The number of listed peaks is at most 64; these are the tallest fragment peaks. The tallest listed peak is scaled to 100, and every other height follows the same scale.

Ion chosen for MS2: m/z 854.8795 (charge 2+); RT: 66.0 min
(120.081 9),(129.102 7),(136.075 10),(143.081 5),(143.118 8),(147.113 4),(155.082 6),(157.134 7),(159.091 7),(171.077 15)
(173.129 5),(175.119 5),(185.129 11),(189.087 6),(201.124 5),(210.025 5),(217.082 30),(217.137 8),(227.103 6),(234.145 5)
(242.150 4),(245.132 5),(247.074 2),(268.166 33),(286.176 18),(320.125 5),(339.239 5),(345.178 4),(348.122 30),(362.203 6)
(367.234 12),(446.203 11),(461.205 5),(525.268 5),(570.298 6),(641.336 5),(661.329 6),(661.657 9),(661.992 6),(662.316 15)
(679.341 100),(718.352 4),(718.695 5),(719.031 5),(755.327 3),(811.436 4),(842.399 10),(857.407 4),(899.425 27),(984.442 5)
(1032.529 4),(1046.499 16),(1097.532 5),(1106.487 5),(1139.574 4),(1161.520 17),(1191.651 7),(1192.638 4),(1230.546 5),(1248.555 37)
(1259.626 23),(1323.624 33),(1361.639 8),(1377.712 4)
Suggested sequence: TDMLSN(deam)FGYPGYQSK
Chance of being right: 99%
PTMs: deamidation on N6
Chemical formula: C76H109N17O26S
Theoretical neutral mass: 1707.7450 Da
Matched intensity: 59%
Backbone bonds with an ion: 12 of 14
Observed mass: 1707.744 Da
Stretches of unproven order: T1-D2, P10-G11
Assignments:
(120.081 9) F immonium,(129.102 7) y1-H2O,(136.075 10) Y immonium,(143.081 5) ?,(143.118 8) ?,(147.113 4) y1,(155.082 6) int PG,(157.134 7) ?,(159.091 7) ?,(171.077 15) ?
(173.129 5) int LS-CO,(175.119 5) ?,(185.129 11) ?,(189.087 6) a2,(201.124 5) int LS,(210.025 5) ?,(217.082 30) b2,(217.137 8) int ML-CO,(227.103 6) ?,(234.145 5) y2
(242.150 4) ?,(245.132 5) int ML,(247.074 2) int DM,(268.166 33) ?,(286.176 18) ?,(320.125 5) a3,(339.239 5) ?,(345.178 4) y3-NH3,(348.122 30) b3,(362.203 6) y3
(367.234 12) ?,(446.203 11) int PGYQ,(461.205 5) b4,(525.268 5) y4,(570.298 6) ?,(641.336 5) ?,(661.329 6) y6-H2O,(661.657 9) ?,(661.992 6) ?,(662.316 15) y6-NH3
(679.341 100) y6,(718.352 4) ?,(718.695 5) ?,(719.031 5) ?,(755.327 3) ?,(811.436 4) ?,(842.399 10) y7,(857.407 4) ?,(899.425 27) y8,(984.442 5) ?
(1032.529 4) ?,(1046.499 16) y9,(1097.532 5) ?,(1106.487 5) ?,(1139.574 4) ?,(1161.520 17) y10,(1191.651 7) ?,(1192.638 4) ?,(1230.546 5) y11-H2O,(1248.555 37) y11
(1259.626 23) ?,(1323.624 33) ?,(1361.639 8) y12,(1377.712 4) ?

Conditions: The biological material was derived from Homo sapiens. Sample details: material: lung tissue; clinical group: lung adenocarcinoma tumor; method: nanoLC-MS/MS, Q Exactive Plus, data-dependent, label-free. How were the ions fragmented? By HCD.